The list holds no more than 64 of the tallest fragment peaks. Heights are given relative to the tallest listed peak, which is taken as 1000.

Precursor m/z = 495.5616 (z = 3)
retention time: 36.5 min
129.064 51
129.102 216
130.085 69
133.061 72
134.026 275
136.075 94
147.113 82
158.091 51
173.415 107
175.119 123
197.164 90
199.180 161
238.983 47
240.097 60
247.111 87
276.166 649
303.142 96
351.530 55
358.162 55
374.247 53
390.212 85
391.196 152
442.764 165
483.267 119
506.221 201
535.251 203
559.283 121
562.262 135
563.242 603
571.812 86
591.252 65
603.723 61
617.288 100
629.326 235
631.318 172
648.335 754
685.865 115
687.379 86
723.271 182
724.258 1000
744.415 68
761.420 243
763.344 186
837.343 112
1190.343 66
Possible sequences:
1. KNYELLC(cm)GDN(deam)TR - very high
Modified residues: carboxymethylation on C7 and deamidation on N10 | Error: +1.1 ppm | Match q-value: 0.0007 | Residues the ladder does not order: K1-E4
Fragment matches:
724.258,y6
648.335,b5
276.166,y2
563.242,y5
761.420,b6
535.251,b4
506.221,y4
391.196,y3
175.119,y1
837.343,y7
136.075,Imm-Y
158.091,y1-17

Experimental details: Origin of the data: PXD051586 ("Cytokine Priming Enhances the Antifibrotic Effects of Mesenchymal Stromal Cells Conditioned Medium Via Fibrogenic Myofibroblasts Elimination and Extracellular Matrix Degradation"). The origin of the sample is Homo sapiens. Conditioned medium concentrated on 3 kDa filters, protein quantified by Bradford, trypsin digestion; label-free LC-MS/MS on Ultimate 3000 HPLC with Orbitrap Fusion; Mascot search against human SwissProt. Sample conditions: strain: adipose-derived mesenchymal stromal cells; material: conditioned medium; treatment: none (resting); extract: proteins retained on 3 kDa filter. Protease: trypsin. The spectra were recorded on Orbitrap Fusion.